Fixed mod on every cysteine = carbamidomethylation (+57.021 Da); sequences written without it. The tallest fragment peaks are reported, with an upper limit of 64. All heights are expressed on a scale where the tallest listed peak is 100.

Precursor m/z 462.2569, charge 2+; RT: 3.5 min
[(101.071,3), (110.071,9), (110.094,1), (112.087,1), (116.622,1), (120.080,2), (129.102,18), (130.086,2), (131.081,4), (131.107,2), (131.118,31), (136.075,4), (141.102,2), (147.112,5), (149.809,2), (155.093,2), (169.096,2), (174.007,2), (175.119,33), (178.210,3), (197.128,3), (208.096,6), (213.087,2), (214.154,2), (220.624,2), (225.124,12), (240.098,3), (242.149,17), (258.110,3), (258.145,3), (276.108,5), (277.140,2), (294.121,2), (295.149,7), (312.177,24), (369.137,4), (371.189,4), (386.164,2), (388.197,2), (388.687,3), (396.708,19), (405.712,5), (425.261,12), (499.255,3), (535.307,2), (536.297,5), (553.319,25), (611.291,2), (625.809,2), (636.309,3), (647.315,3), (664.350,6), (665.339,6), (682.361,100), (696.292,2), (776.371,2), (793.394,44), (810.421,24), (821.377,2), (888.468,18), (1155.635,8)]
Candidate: LQEQIHR
Conf.: tentative, 50%
Alternative assignments: LQEQLHR (tentative, 50%)
Fragment assignments for the first candidate:
Q immonium 101.071
H immonium 110.071
R-NH3 immonium 112.087
y1 175.119
a2 214.154
b2-NH3 225.124
internal QE-H2O 240.098
b2 242.149
internal QE 258.110
y2-NH3 295.149
y2 312.177
b3 371.189
internal QEQ 386.164
y6-H2O^2 396.708
y6^2 405.712
y3 425.261
b4 499.255
y4-H2O 535.307
y4-NH3 536.297
y4 553.319
y5-H2O 664.350
y5-NH3 665.339
y5 682.361
y6-NH3 793.394
y6 810.421

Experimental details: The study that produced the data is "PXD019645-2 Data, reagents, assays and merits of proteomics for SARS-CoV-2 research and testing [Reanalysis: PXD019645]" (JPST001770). Protein cleavage by trypsin. Spectra were acquired on Orbitrap Fusion Lumos.